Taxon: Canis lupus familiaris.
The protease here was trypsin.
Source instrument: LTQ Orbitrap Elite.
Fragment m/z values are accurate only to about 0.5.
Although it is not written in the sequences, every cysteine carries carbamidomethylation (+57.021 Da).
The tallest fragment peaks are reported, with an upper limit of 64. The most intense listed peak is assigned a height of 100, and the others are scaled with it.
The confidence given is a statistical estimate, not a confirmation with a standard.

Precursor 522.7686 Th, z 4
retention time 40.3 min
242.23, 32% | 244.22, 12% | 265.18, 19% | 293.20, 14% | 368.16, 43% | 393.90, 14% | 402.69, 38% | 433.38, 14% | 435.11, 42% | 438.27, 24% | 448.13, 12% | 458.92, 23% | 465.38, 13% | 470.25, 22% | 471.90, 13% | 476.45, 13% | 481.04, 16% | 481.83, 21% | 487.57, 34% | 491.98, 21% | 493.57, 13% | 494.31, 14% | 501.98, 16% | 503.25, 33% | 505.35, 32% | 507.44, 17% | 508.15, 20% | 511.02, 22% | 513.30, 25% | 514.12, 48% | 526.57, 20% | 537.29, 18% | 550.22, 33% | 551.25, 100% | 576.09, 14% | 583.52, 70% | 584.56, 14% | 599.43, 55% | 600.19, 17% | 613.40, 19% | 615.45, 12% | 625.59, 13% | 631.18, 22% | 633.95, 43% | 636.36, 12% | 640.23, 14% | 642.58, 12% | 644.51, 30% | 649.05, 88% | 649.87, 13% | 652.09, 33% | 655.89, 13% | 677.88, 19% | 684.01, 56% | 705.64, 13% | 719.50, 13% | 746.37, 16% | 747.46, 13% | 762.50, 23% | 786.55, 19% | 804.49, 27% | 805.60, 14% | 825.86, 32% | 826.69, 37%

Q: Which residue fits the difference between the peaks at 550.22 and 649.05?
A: Spacing 98.83 -> valine (V), residue mass 99.07.

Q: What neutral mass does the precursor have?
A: (m/z − 1.00728) × 4 = 2087.045 Da.

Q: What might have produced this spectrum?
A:
  YEKEVHHDIREDVPPPK, very high, 98%

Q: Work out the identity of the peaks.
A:
mz,ion
244.22,y(2)
438.27,y(4)
537.29,y(5)
435.11,y(11)(3+)
599.43,y(15)(3+)
550.22,b(4)
649.05,b(5)
576.09,b(9)(2+)
825.86,b(13)(2+)
631.18,b(5)-H2O
583.52,y(10)(2+) or b(14)(3+)
652.09,y(6) or y(11)(2+)
649.87,b(5) isotope

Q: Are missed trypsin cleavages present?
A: 2 in total, after K3 and R10.